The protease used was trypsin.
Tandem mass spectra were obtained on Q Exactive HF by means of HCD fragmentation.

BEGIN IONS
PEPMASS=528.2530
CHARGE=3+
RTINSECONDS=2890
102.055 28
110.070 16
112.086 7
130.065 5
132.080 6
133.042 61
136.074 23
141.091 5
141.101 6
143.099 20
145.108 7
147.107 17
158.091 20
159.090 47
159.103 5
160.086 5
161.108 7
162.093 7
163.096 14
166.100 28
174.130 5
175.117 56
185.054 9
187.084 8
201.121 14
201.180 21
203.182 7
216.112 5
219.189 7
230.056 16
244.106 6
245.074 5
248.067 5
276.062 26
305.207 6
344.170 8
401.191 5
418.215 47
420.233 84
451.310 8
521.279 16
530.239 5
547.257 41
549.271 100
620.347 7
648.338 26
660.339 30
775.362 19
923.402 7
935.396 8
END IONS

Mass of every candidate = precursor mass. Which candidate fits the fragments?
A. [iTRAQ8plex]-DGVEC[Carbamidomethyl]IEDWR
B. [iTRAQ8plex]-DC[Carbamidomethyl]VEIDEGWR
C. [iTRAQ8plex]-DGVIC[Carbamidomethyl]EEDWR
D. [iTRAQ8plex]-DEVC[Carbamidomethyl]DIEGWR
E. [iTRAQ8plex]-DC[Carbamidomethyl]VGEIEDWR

D
Counting the matched b and y ions gives 2 for A, 5 for B, 2 for C, 10 for D and 2 for E.

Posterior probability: 99%
Fragment ions: 102.055 immonium E, 112.086 immonium R-NH3, 133.042 immonium C(cam), 158.091 y1-NH3, 159.090 immonium W, 175.117 y1, 216.112 int GW-CO, 244.106 int GW, 248.067 int C[Carbamidomethyl]D-CO, 276.062 int C[Carbamidomethyl]D, 305.207 whole tag, 344.170 y2-NH3, 401.191 y3-NH3, 418.215 y3, 420.233 b1, 521.279 a2, 530.239 y4-NH3, 547.257 y4, 549.271 b2, 620.347 a3, 648.338 b3, 660.339 y5, 775.362 y6, 923.402 b5, 935.396 y7